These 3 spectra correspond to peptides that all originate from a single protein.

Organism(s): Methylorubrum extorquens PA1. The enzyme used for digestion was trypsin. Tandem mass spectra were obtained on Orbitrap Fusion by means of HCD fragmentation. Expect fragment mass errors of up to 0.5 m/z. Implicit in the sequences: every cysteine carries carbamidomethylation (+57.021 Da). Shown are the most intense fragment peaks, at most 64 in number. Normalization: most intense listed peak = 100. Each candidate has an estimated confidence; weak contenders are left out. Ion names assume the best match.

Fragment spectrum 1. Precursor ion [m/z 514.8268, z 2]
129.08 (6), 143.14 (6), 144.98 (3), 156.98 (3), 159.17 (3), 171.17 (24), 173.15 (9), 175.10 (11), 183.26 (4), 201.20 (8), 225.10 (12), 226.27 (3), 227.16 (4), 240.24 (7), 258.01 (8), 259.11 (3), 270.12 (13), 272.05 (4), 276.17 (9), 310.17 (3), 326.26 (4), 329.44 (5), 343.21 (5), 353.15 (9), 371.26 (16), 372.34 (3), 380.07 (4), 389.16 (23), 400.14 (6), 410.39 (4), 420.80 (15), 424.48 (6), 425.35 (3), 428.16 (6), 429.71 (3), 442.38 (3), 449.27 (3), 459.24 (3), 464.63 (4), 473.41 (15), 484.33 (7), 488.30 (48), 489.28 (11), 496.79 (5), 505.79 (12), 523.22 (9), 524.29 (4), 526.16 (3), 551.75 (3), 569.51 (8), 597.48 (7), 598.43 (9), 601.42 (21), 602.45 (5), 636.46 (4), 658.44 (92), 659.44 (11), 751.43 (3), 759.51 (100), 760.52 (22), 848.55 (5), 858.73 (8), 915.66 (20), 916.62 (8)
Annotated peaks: y1 +R 175.10 | y2 +T 276.17 | y3 +L 389.16 | y4 +V 488.30 | y5 +I 601.42 | y6 +G 658.44 | y7 +T 759.51 | y8 +V 858.73 | y9 +G 915.66 | b2 +LG 171.17 | b3 +V 270.12 | b4 +T 371.26 | y8-H2O(2+) 420.80 | b4-H2O 353.15 | a2 143.14 | a4 343.21 | p-H2O(2+) 505.79 | y4 isotope 489.28 | y5 isotope 602.45 | y6 isotope 659.44 | y7 isotope 760.52 | y9 isotope 916.62
Ranked matches:
  LGVTGIVLTR 99%

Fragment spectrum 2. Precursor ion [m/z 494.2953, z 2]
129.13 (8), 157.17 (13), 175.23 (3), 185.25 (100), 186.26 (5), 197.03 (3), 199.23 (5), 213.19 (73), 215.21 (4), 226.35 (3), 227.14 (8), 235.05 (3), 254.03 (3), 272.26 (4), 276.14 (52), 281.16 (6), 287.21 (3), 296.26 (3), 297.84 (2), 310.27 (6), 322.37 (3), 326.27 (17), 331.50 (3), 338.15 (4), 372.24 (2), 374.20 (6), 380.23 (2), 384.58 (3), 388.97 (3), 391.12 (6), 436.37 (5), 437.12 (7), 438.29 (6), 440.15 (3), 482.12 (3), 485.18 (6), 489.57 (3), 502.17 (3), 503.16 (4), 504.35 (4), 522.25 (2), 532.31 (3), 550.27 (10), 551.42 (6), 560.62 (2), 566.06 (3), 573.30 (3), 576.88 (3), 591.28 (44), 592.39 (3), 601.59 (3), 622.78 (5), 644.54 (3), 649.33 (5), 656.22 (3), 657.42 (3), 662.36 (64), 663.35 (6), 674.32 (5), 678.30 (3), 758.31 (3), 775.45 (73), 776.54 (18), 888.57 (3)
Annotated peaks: y1 +R 175.23 | y2 +T 276.14 | y3 +D 391.12 | y5 +SL 591.28 | y6 +A 662.36 | y7 +L 775.45 | y8 +L 888.57 | b2 +VL 213.19 | b3 +L 326.27 | y1-H2O 157.17 | y3-NH3 374.20 | y5-H2O 573.30 | a2 185.25 | y5 isotope 592.39 | y6 isotope 663.35 | y7 isotope 776.54
Ranked matches:
  VLLASLDTR 99%

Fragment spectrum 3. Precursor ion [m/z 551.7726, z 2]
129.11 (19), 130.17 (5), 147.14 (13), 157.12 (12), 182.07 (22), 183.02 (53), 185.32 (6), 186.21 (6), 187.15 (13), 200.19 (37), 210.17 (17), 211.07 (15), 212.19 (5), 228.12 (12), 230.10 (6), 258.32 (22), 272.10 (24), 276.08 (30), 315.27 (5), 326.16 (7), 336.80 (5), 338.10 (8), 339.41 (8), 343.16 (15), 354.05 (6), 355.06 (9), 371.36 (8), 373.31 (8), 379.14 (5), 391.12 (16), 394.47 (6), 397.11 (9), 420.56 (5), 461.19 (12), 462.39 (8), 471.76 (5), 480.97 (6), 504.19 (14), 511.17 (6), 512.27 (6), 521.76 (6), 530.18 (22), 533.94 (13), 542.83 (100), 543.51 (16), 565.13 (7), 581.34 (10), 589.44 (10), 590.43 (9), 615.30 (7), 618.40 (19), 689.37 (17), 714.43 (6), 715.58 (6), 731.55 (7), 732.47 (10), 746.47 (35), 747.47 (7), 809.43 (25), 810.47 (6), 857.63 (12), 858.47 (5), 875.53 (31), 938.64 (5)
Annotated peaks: y1 +K 147.14 | y2 +E 276.08 | y3 +D 391.12 | y4 +L 504.19 | y5 +N 618.40 | y6 +A 689.37 | y7 +G 746.47 | y8 +E 875.53 | b2 +QV 228.12 | y1-H2O 129.11 | y3-H2O 373.31 | b2-H2O 210.17 | b4-NH3 397.11 | b6-H2O 581.34 | b8-H2O 809.43 | a2 200.19 | p-H2O(2+) 542.83 | y7 isotope 747.47
Ranked matches:
  QVEGANLDEK 99%

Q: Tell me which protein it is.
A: Signal recognition particle protein (ffh, A0AAX3WKD7).

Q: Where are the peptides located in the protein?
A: VLLASLDTR (132-140), LGVTGIVLTR (240-249), QVEGANLDEK (362-371).

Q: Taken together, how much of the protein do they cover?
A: They cover 6% of the protein, 29 of its 520 residues.